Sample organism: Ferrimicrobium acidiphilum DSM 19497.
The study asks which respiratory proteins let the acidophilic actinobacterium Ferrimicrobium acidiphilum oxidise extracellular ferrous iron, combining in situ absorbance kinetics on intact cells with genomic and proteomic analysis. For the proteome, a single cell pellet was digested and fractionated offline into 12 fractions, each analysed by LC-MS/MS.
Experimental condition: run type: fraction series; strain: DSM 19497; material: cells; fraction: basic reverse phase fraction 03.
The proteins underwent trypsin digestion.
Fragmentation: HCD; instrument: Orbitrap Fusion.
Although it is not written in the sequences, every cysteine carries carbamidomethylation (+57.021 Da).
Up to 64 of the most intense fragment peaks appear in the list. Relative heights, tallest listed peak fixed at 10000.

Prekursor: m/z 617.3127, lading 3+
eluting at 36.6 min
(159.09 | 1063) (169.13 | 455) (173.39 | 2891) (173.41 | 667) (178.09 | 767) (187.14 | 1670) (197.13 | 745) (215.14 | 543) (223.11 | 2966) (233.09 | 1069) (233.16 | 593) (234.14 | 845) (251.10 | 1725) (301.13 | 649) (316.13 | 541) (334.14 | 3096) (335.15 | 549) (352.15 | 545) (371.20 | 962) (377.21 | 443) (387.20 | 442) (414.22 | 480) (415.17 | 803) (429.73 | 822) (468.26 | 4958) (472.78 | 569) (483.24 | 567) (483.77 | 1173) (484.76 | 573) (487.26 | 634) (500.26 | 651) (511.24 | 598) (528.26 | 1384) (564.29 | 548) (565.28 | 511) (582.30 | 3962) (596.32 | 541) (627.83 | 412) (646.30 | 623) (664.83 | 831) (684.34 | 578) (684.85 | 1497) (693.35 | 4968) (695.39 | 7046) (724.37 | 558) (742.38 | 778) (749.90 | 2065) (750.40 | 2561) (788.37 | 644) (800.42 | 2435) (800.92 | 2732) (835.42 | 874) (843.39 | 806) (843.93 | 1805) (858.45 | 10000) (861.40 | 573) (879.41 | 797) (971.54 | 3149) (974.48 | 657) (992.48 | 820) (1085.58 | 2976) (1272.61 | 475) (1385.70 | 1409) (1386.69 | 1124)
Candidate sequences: {"YSTIGGWNLYINPHSK": 0.99}
Theoretical neutral mass: 1848.9159 Da
Intensity explained: 79%
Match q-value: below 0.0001
Protein match: Putative ABC transporter-binding protein (FEAC_27220, A0A0D8FQH5)
Location: 324-339
Taxon: Ferrimicrobium acidiphilum
Specificity: one end was not made by the enzyme
Order not fixed by the main ion series: G5-W7, S15-K16
Assignments: 159.09 -> imm W, 187.14 -> int(TI-CO), 197.13 -> int(TI-H2O), 215.14 -> int(TI), 223.11 -> a2+, 233.09 -> b2-H2O+, 234.14 -> y2+, 251.10 -> b2+, 301.13 -> int(WN), 334.14 -> b3-H2O+, 352.15 -> b3+, 371.20 -> y3+, 415.17 -> int(GGWN), 429.73 -> y7++, 468.26 -> y4+, 500.26 -> y13+++, 564.29 -> y5-H2O+, 565.28 -> y5-NH3+, 582.30 -> y5+, 627.83 -> y10-NH3++, 684.34 -> y12-H2O++, 684.85 -> y12-NH3++, 693.35 -> y12++, 695.39 -> y6+, 749.90 -> y13++, 750.40 -> y13++ iso1, 800.42 -> y14++, 800.92 -> y14++ iso1, 835.42 -> y15-NH3++, 843.93 -> y15++, 858.45 -> y7+, 861.40 -> b8-H2O+, 879.41 -> b8+, 971.54 -> y8+, 974.48 -> b9-H2O+, 992.48 -> b9+, 1085.58 -> y9+, 1385.70 -> y12+